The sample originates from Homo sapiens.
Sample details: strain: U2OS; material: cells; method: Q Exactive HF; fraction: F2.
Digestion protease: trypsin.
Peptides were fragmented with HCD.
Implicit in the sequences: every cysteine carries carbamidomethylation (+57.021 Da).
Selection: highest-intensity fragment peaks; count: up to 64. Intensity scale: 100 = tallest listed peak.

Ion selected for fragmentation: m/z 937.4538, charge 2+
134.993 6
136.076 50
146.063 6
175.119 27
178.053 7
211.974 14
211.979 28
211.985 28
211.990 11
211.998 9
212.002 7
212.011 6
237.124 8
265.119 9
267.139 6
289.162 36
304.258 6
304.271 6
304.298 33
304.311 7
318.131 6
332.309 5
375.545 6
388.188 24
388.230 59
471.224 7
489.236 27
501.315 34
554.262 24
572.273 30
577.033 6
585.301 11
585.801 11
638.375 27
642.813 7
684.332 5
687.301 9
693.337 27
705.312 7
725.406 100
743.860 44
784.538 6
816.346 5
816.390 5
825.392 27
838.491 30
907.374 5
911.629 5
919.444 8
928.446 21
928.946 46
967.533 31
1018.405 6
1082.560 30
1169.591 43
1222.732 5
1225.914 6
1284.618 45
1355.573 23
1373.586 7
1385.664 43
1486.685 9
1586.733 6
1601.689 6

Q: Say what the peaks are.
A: y1 175.119, y2 289.162, y3 388.230, y4 501.315, y5 638.375, y6 725.406, y7 838.491, y8 967.533, y9 1082.560, y10 1169.591, y10++ 585.301, y11 1284.618, y11++ 642.813, y12 1385.664, y12++ 693.337, y13++ 743.860, y14++ 825.392, b3 388.188, b4 489.236, b6 705.312, b8 907.374, b12 1373.586, b12++ 687.301, b13 1486.685, y12-H2O++ 684.332, y14-H2O++ 816.390, b4-H2O 471.224, b5-H2O 572.273, b9-H2O 1018.405, b12-H2O 1355.573, precursor-H2O++ 928.446, precursor-NH3++ 928.946, int YT-CO 237.124, int YT 265.119, int TTD 318.131, imm. Y 136.076, y10++ isotope 585.801

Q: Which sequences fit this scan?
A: (-17.03)-QIYTTDSDEISHIVNR (prob. 99%)

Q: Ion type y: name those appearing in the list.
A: y1, y2, y3, y4, y5, y6, y7, y8, y9, y10, y11, y12, y13 and y14.

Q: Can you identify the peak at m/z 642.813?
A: m/z: 642.813 | Ion: y11++ | Description: the last 11 residues (DSDEISHIVNR), charge 2+

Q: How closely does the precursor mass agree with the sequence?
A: The error is +4.1 ppm, given a calculated m/z of 937.4500.